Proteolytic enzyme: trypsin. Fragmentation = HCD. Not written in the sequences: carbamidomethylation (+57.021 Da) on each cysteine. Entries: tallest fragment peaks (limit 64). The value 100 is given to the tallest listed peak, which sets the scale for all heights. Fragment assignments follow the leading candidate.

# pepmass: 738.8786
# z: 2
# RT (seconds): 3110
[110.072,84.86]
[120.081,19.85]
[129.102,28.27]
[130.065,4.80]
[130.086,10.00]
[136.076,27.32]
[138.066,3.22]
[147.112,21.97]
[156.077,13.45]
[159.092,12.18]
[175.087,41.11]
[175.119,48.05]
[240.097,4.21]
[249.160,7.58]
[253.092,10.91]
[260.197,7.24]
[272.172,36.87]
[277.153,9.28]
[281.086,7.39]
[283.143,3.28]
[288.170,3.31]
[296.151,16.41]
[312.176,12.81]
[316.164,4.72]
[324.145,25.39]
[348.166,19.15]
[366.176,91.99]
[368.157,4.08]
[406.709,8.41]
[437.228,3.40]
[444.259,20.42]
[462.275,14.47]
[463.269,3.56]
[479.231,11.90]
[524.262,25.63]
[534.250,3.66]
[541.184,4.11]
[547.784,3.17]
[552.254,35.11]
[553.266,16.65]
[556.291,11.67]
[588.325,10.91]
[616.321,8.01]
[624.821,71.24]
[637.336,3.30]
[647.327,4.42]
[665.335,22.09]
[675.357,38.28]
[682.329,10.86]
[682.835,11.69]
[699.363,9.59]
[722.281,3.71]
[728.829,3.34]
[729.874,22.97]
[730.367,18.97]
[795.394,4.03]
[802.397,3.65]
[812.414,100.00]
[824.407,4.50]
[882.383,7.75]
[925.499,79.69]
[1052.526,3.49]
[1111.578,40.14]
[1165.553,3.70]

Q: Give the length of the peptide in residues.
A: Length: 11 residues.

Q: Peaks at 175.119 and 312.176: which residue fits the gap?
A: The interval measures 137.057 and matches histidine (H), residue mass 137.059.

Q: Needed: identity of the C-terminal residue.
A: Arginine, i.e. R.

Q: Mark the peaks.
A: [(175.12, "y1 +R"), (312.18, "y2 +H"), (588.33, "y4 +YL"), (675.36, "y5 +S"), (812.41, "y6 +H"), (406.71, "y6^2+"), (925.50, "y7 +I"), (1111.58, "y8 +W"), (556.29, "y8^2+"), (624.82, "y9^2+ +H"), (682.33, "y10^2+ +D"), (366.18, "b3 +LDH"), (552.25, "b4 +W"), (665.34, "b5 +I"), (802.40, "b6 +H"), (795.39, "y6-NH3"), (547.78, "y8-NH3^2+"), (348.17, "b3-H2O"), (534.25, "b4-H2O"), (647.33, "b5-H2O"), (524.26, "a4"), (729.87, "precursor-H2O^2+"), (730.37, "precursor-NH3^2+"), (249.16, "int(YL-CO)"), (253.09, "int(DH)"), (277.15, "int(YL)"), (296.15, "int(HW-CO)"), (324.15, "int(HW)"), (437.23, "int(HWI)"), (110.07, "imm. H"), (136.08, "imm. Y"), (159.09, "imm. W"), (682.84, "y10^2+ isotope")]

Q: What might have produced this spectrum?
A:
1. LDHWIHSYLHR (prob. 99%)